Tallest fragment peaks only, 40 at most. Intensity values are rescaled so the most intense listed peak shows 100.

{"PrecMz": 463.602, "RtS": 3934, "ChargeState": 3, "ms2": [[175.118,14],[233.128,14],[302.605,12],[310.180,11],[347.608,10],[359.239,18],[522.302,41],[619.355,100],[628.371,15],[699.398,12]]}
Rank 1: TKDLVAAAPYLAR, probability 0.99
Modified residues: none; Formula: C63H105N17O18; Bond coverage: 6 of 12; Neutral mass: 1387.784 Da; Residues the ladder does not order: T1-A6, L11-A12
Peak assignments: {"175.118": "y1", "310.180": "y5^2", "359.239": "y3", "522.302": "y4", "619.355": "y5", "628.371": "b6", "699.398": "b7"}

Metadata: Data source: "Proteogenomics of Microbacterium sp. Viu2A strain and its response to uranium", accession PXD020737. The sample was taken from Microbacterium sp. Sample details: strain: Viu2A. The digest was prepared with trypsin. The experiment used Q Exactive HF as its mass spectrometer.